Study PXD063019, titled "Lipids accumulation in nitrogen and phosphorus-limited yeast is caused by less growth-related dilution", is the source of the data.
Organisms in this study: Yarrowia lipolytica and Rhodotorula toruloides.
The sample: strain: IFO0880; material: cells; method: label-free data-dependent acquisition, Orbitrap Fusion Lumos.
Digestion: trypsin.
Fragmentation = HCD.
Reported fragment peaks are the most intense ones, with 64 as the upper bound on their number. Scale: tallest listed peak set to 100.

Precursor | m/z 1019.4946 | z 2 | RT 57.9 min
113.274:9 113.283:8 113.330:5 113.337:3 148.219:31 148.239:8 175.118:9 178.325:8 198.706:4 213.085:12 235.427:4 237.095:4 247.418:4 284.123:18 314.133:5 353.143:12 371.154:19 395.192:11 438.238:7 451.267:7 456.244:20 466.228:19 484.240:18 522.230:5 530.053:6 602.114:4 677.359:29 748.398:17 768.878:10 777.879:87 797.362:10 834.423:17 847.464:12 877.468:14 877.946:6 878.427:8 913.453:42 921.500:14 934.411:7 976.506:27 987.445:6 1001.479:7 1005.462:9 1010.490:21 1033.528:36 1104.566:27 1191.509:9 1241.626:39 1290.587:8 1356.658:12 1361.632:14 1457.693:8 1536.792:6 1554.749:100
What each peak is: y(14) at 1554.749, y(14)++ at 777.879, y(17)++ at 913.453, y(11) at 1241.626, y(9) at 1033.528, y(5) at 677.359, y(8) at 976.506, y(10) at 1104.566, precursor-H2O++ at 1010.490, a(5) at 456.244, b(5)-H2O at 466.228, b(4) at 371.154, b(3) at 284.123, b(5) at 484.240, y(15)++ at 834.423, y(6) at 748.398, b(14) at 1361.632, y(7) at 847.464, y(12) at 1356.658, b(4)-H2O at 353.143, b(2) at 213.085, y(14)-H2O++ at 768.878, b(8) at 797.362, b(12) at 1191.509, y(1) at 175.118, b(10) at 1005.462, y(13) at 1457.693, b(13) at 1290.587, y(3) at 451.267, b(9) at 934.411, b(10)-H2O at 987.445, y(16)++ at 877.946, internal-PTDHA at 522.230, internal-PTD at 314.133
Best match: PDASLPTDHAGEVAPEYIR
Estimated probability: 0.99
Mods: none
Elemental formula: C89H136N24O31
Monoisotopic mass: 2036.9803 Da
Precursor mass error: -2.8 ppm
Intensity explained: 81%
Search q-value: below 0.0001
Stretches of unproven order: P1-D2, P15-E16, Y17-I18